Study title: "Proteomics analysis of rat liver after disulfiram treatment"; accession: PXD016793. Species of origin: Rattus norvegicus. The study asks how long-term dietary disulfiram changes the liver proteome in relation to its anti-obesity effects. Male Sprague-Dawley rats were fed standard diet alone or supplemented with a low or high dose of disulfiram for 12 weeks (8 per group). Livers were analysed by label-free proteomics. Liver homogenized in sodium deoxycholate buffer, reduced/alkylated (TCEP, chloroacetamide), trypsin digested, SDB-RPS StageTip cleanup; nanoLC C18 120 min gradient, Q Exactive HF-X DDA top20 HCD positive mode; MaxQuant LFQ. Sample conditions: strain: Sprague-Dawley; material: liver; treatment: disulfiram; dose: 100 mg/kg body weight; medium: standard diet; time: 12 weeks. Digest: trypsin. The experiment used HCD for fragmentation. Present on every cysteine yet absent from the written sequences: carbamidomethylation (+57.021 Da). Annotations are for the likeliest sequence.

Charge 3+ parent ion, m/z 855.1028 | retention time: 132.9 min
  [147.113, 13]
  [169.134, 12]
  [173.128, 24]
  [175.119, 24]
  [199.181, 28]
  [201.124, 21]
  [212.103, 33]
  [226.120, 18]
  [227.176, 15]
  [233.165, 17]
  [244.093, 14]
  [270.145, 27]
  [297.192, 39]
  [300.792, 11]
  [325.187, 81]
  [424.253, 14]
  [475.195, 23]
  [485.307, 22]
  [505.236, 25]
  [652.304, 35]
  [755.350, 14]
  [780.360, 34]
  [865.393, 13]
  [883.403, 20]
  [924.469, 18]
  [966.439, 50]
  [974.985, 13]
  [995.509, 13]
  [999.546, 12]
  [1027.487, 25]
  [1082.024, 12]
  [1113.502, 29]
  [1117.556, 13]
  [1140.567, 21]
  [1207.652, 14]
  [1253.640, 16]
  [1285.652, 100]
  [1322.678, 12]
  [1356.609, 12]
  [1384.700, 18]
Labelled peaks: 173.128 = a2, 175.119 = y1, 201.124 = b2, 270.145 = b3-H2O, 505.236 = y5, 652.304 = y6, 780.360 = y7, 924.469 = b9, 966.439 = y8, 974.985 = y17^2, 995.509 = b10, 1082.024 = y19^2, 1113.502 = y9, 1207.652 = b12, 1322.678 = b13, 1356.609 = y11
Sequence: LSSLDVTHAALVDKFWQFGGSER, probability 99%
Modified residues: none
Monoisotopic mass: 2562.2867 Da
Error: -0.0 ppm
Intensity explained: 38%
Protein match: Glycine N-acyltransferase-like protein (Glyatl1, B1H250)
Protein positions: 170-192
Taxon: Rattus norvegicus